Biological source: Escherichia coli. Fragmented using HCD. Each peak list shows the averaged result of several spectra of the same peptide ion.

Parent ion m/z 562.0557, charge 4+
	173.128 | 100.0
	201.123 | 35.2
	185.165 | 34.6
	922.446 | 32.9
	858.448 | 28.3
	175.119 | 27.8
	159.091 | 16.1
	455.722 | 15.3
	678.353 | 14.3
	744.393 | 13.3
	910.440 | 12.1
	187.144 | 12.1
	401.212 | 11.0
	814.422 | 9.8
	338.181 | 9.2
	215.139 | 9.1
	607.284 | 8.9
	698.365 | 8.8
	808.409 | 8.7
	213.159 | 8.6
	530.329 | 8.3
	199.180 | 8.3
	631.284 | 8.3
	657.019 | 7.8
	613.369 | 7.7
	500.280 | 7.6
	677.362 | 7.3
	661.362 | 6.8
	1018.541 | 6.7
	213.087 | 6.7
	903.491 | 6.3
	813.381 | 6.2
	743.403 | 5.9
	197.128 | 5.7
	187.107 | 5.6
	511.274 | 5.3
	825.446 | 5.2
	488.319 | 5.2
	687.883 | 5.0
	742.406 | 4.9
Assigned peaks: 185.17 [a2]; 175.12 [y1]; 678.35 [y16+++]; 401.21 [y3]; 808.41 [b13-NH3++]; 213.16 [b2]; 613.37 [y5]; 500.28 [y4]; 743.40 [b12-H2O++]; 825.45 [y7-CH4SO]; 742.41 [y6]
Best hit: VIFEIRDNKLQM(+15.99)ELVPER
ID confidence: probable, 90%
Modified residues: oxidation on M12 | Molecular formula: C99H165N27O30S | Theoretical neutral mass: 2244.1936 Da | Matched intensity: 25% | From protein: DNA-directed RNA polymerase subunit beta (rpoB, P0A8V2) | Position in protein: 228-245